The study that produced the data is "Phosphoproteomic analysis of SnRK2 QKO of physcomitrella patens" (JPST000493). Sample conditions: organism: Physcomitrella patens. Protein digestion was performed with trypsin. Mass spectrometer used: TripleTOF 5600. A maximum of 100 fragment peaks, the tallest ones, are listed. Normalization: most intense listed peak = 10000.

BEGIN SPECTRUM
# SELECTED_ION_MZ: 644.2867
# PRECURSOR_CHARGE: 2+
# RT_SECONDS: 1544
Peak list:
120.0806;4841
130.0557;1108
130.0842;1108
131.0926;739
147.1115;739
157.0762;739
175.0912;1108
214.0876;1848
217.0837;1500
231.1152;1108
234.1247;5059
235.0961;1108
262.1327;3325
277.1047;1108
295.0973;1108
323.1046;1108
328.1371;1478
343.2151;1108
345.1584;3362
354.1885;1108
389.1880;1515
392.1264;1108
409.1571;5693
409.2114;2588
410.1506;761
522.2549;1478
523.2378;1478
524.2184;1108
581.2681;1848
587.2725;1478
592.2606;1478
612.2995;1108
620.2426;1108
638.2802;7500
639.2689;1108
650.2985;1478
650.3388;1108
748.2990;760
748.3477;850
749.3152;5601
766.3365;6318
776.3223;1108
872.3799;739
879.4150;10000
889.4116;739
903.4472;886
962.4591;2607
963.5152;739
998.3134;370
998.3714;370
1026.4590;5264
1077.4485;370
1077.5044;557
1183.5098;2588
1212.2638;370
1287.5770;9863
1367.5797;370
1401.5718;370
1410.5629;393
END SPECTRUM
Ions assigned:
- 879.4150: y8
- 1287.5770: precursor
- 638.2802: y6
- 766.3365: y7
- 409.1571: b3
- 749.3152: y7-NH3
- 1026.4590: y9
- 234.1247: a2
- 120.0806: immonium F
- 345.1584: b3-CH4SO
- 962.4591: y9-CH4SO
- 409.2114: y3
- 581.2681: y5
- 389.1880: internal M[Oxidation]IQ
- 587.2725: y10++
- 650.2985: b5
- 130.0842: y1-NH3
- 392.1264: b3-NH3
- 147.1115: y1
First choice: NFM[Oxidation]IQGGDFDK
Probability: 99%
PTMs: oxidation on M3
Mass error: -1.0 ppm
Share of listed intensity explained: 65%
Backbone bonds with an ion: 8 of 10
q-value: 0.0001
Observed mass: 1286.559 Da
Order not fixed by the main ion series: G7-D8, F9-D10